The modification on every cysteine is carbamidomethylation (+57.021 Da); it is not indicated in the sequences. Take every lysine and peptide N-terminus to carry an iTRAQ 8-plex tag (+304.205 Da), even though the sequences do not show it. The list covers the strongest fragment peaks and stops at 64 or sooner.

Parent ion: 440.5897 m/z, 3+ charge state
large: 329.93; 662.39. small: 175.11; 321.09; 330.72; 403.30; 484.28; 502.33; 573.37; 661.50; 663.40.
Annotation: 175.11 (y1 +R), 403.30 (y3 +LD), 329.93 (y5++ +VR), 662.39 (b3 +EID), 573.37 (b7++), 663.40 (b3 13C)
Best candidate: EIDVRLDR, 80%; or EIDVRIDR, 10%
Precursor neutral mass: 1318.747 Da

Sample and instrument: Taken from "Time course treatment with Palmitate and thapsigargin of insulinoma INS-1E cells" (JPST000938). Sampled organism(s): Rattus rattus. Experimental condition: material: INS-1E insulinoma cells; strain: INS-1E. The proteins were cleaved with trypsin. Spectra were recorded on LTQ Orbitrap Velos using CID fragmentation. The fragment scans are low resolution (about ±0.5 m/z).